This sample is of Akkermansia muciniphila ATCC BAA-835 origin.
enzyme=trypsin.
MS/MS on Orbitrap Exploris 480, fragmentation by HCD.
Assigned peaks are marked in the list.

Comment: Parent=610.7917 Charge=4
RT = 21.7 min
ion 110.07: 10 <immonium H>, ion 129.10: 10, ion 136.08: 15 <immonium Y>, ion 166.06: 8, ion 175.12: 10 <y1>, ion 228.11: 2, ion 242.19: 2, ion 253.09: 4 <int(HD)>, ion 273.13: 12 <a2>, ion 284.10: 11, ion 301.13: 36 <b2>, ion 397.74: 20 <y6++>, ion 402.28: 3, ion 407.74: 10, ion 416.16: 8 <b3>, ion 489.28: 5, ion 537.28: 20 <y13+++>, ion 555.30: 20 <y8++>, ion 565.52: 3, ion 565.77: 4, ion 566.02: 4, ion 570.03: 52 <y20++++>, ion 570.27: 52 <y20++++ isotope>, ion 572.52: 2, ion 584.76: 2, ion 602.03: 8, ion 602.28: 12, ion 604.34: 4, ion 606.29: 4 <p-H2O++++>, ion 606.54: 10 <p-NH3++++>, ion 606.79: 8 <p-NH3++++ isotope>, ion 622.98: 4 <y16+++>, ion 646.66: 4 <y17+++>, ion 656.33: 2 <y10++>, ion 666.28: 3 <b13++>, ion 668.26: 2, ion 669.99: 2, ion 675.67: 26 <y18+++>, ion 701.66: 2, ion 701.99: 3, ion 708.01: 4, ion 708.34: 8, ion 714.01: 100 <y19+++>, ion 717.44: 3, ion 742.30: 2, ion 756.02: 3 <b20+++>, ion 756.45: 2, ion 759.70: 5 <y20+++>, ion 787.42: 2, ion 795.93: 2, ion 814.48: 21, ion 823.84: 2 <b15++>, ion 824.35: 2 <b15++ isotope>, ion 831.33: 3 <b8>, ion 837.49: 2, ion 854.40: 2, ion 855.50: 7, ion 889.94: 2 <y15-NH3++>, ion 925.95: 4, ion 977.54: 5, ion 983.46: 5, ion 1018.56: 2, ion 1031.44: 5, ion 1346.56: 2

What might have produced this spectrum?
1) YHDSAAADAARSDWETRFSKR (very strong, 99%)
Another precursor seems to contribute: LKQAVDTVYPLSDVRK/3 at m/z 611.35, with b2 242.19, y3 402.28, y5 604.34, y7 814.48, b8 855.50, y8 977.54, b9 1018.56